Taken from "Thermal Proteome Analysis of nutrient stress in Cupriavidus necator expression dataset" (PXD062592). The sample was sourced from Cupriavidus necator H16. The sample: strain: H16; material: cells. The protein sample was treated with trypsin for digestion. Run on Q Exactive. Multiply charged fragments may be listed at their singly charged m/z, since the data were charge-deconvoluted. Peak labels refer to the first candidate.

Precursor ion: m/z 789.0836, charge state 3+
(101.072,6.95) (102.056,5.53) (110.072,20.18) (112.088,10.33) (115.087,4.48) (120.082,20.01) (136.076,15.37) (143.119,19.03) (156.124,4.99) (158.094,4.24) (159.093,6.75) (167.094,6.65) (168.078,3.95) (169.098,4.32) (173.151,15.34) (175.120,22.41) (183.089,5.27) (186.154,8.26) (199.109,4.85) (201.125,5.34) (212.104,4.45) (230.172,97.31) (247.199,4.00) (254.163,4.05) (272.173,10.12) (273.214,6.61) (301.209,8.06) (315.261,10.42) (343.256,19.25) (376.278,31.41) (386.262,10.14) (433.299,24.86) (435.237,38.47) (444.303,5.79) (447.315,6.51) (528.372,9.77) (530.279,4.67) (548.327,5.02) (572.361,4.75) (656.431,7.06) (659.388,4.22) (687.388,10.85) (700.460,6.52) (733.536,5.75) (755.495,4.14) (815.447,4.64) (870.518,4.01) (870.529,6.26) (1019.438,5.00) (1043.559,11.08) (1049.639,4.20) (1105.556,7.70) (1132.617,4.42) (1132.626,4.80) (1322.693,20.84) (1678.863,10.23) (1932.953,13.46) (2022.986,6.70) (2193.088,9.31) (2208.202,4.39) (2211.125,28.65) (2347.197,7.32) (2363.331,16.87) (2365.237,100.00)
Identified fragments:
y1 376.28
y2 433.30
y3 548.33
y9 1322.69
y12 1678.86
y15 2022.99
b1 343.26
b2 444.30
b3 572.36
b4 687.39
b5 815.45
b7 1043.56
b14 1932.95
a1 315.26
parent 2365.24
imm Q 101.07
imm E 102.06
imm R-NH3 112.09
imm F 120.08
intact tag 230.17
Matches:
#1 [+229.1629]-LTQDQLDNFRQ[+0.9840]EVDGK[+229.1629] (confidence 75%)
#2 [+229.1629]-LTQDQLDN[+0.9840]FRQEVDGK[+229.1629] (confidence 20%)
Same sequence; the site is what is uncertain.
Protein: Pyruvate dehydrogenase E1 component (pdhA, Q59097)
Position in protein: 164-179
Species: Cupriavidus necator
Precursor neutral mass: 2364.229 Da